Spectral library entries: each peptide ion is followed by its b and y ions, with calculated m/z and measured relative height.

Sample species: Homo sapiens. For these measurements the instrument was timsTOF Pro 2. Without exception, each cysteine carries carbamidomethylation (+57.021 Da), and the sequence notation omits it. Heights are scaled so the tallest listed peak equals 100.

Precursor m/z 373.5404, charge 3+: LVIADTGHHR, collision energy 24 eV
213.160 35 b2
253.633 38 y4^2
304.157 60 y5^2
312.178 10 y2
361.670 33 y6^2
397.189 73 y7^2
449.237 90 y3
453.731 94 y8^2
506.258 78 y4
607.306 48 y5
722.333 72 y6
793.370 100 y7
906.454 18 y8

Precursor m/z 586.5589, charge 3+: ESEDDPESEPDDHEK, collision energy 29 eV
217.082 14 b2
370.664 64 y6^2
461.151 14 b4
478.701 64 y8^2
528.241 35 y4
543.223 32 y9^2
576.178 57 b5
591.749 100 y10^2
643.268 47 y5
649.263 38 y11^2
673.231 15 b6
706.776 51 y12^2
740.321 88 y6
771.297 90 y13^2
802.274 15 b7
889.306 57 b8
956.396 62 y8
1085.438 39 y9

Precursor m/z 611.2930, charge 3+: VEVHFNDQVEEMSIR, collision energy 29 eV
229.118 10 b2
288.203 16 y2
318.163 12 y5^2
363.682 7 b6^2
375.235 12 y3
382.684 9 y6^2
421.196 22 b7^2
432.218 18 y7^2
465.246 11 b4
485.225 12 b8^2
496.247 14 y8^2
506.276 33 y4
534.759 19 b9^2
599.280 14 b10^2
612.314 19 b5
635.318 55 y5
663.802 9 b11^2
726.357 7 b6
752.846 12 y12^2
764.361 100 y6
802.380 10 y13^2
829.380 7 b14^2
841.384 23 b7
863.429 15 y7
866.902 8 y14^2
969.442 16 b8
1068.511 3 b9

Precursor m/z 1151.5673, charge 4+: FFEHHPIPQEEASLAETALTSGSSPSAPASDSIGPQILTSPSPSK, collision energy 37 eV
331.198 38 y3
515.282 44 y5
577.824 100 y11^2
602.314 10 y6
662.877 84 y13^2
703.362 25 y7
891.468 10 y18^2
1019.029 10 y21^2
1062.545 10 y22^2
1134.571 64 y24^2
1211.663 43 y12